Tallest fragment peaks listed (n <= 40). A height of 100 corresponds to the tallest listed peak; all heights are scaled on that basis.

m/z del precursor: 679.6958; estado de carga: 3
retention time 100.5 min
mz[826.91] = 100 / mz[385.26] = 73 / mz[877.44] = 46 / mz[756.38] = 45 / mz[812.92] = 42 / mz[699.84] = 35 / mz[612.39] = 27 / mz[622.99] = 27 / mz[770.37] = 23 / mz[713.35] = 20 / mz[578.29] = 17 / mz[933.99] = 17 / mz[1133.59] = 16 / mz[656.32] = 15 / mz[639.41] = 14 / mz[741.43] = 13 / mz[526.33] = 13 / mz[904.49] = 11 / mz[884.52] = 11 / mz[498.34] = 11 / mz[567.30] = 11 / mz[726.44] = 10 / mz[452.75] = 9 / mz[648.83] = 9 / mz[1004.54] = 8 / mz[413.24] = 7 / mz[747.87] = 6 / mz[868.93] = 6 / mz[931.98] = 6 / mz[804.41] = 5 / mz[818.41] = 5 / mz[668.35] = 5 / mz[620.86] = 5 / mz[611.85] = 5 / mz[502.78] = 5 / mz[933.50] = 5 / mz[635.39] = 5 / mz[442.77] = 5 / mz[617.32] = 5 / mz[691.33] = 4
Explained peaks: -
Likeliest peptide: unknown
Precursor neutral mass: 2036.066 Da

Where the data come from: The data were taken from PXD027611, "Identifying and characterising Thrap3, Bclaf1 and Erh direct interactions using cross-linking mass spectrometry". The sample is from Mus musculus. The sample: strain: mouse embryonic stem cells; material: nuclear extract; treatment: DSSO cross-linking; extract: anti-ARID1A immunoprecipitation, high-pH reversed-phase fractionated. For digestion, trypsin was used. Note that the data were acquired on Orbitrap Fusion Lumos with CID fragmentation.